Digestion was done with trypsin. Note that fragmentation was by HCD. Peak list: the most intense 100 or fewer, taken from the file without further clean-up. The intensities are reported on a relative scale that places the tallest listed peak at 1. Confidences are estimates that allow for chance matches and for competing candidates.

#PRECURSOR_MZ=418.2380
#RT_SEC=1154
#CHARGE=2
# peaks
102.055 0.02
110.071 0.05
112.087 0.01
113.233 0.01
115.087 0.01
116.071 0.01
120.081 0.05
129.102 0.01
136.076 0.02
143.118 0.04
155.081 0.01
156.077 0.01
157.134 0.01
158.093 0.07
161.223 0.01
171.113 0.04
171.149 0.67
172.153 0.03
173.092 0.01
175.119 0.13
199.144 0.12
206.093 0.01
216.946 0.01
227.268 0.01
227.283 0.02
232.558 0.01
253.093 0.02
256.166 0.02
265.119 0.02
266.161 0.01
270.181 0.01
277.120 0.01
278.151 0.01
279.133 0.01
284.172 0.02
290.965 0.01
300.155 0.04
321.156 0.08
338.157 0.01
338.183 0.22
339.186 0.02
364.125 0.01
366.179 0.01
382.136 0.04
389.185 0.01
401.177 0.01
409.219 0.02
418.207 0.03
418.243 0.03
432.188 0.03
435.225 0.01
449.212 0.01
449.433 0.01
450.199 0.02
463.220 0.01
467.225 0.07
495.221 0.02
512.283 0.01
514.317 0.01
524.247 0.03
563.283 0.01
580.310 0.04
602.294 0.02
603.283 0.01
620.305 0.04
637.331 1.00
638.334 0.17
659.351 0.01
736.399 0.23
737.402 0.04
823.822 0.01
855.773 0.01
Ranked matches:
  VVGLEYR 99%
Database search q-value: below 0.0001
Stretches of unproven order: none
Matched peaks:
175.119: y1+
338.183: y2+
467.225: y3+
580.310: y4+
637.331: y5+
736.399: y6+
199.144: b2+
256.166: b3+
158.093: y1-NH3+
321.156: y2-NH3+
449.212: y3-H2O+
450.199: y3-NH3+
563.283: y4-NH3+
620.305: y5-NH3+
171.149: a2+
143.118: internal GL-CO
171.113: internal GL
270.181: internal VGL
300.155: internal GLE
463.220: internal GLEY
102.055: imm. E
112.087: imm. R-NH3
136.076: imm. Y
172.153: a2+ iso1
339.186: y2+ iso1
638.334: y5+ iso1
737.402: y6+ iso1